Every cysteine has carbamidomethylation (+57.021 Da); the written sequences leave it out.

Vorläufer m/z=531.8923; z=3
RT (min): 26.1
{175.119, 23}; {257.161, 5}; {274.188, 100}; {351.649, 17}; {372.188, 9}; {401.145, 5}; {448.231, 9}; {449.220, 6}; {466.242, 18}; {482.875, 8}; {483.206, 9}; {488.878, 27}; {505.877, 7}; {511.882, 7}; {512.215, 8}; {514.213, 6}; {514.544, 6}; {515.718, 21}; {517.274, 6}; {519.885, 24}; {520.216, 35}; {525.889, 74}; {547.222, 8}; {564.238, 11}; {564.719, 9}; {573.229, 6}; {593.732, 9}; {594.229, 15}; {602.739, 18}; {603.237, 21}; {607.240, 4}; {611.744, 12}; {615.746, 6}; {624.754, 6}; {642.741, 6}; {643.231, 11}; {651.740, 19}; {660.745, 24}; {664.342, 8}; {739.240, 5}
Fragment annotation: y1 175.119; y2 274.188; y5 517.274; y6 664.342; y9^2 515.718; y10^2 573.229; y12^3 488.878; b3 449.220; b4 564.238; b10^2 603.237; b11^2 660.745; y2-NH3 257.161; y3-NH3 372.188; y10-NH3^2 564.719; b10-H2O^2 594.229; b11-H2O^2 651.740; prec-H2O^3 525.889
Best candidate: EYRDAQEFGADVR with a calcium ion in place of two protons (+37.947 Da) (unlocalised)
How sure: 0.90
Species: Homo sapiens
Precursor neutral mass: 1592.655 Da

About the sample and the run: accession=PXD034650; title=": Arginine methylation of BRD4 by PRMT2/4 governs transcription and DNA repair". In terms of species, the sample is from Homo sapiens. Sample conditions: strain: HEK293T; material: Myc-BRD4 immunoprecipitate gel band; genotype: overexpression of Myc-BRD4. Digestion of the proteins employed trypsin. Instrument: Orbitrap Fusion Lumos (fragmentation by HCD).